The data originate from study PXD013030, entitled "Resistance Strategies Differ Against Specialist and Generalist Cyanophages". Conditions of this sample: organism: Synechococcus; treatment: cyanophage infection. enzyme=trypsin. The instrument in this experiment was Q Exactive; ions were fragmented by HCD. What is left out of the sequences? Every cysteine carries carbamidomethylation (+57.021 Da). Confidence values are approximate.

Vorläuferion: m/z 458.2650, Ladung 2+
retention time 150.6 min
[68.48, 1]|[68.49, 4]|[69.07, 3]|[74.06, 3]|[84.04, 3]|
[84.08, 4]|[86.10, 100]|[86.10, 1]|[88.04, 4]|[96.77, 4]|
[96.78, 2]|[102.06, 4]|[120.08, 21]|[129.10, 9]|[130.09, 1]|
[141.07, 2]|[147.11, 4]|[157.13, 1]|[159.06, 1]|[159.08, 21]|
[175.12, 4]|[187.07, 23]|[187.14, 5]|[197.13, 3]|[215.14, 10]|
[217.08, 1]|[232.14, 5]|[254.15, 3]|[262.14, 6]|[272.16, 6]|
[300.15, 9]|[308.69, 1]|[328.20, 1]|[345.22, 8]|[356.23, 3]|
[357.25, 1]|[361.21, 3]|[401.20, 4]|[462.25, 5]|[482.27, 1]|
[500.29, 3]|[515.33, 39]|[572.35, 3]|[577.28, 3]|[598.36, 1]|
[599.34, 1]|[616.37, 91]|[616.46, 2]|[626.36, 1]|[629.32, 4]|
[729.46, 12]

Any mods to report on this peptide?
Nope.

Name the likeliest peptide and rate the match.
DAITGLIGR (0.98)

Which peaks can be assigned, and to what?
imm(T) = 74.06 | imm(L/I) = 86.10 | a1+ = 88.04 | a2+ = 159.08 | y1+ = 175.12 | b2+ = 187.07 | internal-IT-CO = 187.14 | internal-IT-H2O = 197.13 | internal-IT = 215.14 | y2+ = 232.14 | a3+ = 272.16 | b3+ = 300.15 | y6++ = 308.69 | y3-NH3+ = 328.20 | y3+ = 345.22 | y7-H2O++ = 356.23 | b4+ = 401.20 | y5+ = 515.33 | y6-H2O+ = 598.36 | y6-NH3+ = 599.34 | y6+ = 616.37 | y7+ = 729.46

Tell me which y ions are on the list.
y1, y2, y3, y5, y6 and y7.

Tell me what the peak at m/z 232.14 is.
The identity of the m/z 232.14 peak is y2+: the last 2 residues (GR), charge 1+.